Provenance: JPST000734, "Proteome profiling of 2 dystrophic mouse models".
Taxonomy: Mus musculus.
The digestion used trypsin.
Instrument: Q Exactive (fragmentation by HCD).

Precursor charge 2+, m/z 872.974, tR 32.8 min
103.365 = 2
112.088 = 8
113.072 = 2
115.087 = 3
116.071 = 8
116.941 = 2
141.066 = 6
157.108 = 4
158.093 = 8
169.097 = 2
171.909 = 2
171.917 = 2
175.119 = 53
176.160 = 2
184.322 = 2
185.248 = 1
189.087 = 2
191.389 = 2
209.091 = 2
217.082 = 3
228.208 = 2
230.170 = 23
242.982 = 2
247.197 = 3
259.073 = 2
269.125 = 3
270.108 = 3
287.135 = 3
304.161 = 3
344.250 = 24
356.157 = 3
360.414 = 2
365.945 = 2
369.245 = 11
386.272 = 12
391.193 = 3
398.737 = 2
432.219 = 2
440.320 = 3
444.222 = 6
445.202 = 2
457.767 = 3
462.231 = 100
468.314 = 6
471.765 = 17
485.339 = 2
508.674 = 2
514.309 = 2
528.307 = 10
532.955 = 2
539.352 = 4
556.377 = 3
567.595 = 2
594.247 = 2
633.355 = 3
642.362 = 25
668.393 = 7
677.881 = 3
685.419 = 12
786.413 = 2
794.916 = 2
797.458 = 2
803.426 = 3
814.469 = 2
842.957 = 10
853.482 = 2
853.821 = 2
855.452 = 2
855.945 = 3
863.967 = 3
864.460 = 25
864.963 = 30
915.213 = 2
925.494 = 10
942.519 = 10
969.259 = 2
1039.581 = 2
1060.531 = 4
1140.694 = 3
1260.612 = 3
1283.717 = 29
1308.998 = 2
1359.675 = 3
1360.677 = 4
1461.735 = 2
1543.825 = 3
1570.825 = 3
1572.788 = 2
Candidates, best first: {"(+229.16)-RVAEQELLDASER": "very high, 99%"}
Modifications: a TMT 6/10/11-plex tag on the N-terminus; Molecular formula: C70[13C]4H126N21[15N]O26; Calculated monoisotopic mass: 1743.9318 Da; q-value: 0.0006; Protein match: Myosin-4 (Myh4, Q5SX39); Species: Mus musculus; Observed mass: 1743.933 Da; Stretches of unproven order: Q5-E6, L8-D9
Fragment matches: imm. R-NH3 = 112.09, y1-H2O = 157.11, y1-NH3 = 158.09, y1 = 175.12, int(SE-CO) = 189.09, int(SE) = 217.08, tag ion = 230.17, y2-NH3 = 287.14, y2 = 304.16, b1 = 386.27, y3 = 391.19, y4-H2O = 444.22, y4-NH3 = 445.20, y4 = 462.23, b2-NH3 = 468.31, b6²⁺ = 471.77, b2 = 485.34, b7²⁺ = 528.31, b3-NH3 = 539.35, b3 = 556.38, b9-H2O²⁺ = 633.36, b9²⁺ = 642.36, b4-NH3 = 668.39, b10²⁺ = 677.88, b4 = 685.42, y7 = 803.43, p-H2O²⁺ = 863.97, p-NH3²⁺ = 864.46, p-NH3²⁺ M+1 = 864.96, b6-NH3 = 925.49, b6 = 942.52, y9 = 1060.53, y11 = 1260.61, b9 = 1283.72, y12 = 1359.68, y12 M+1 = 1360.68, b12 = 1570.83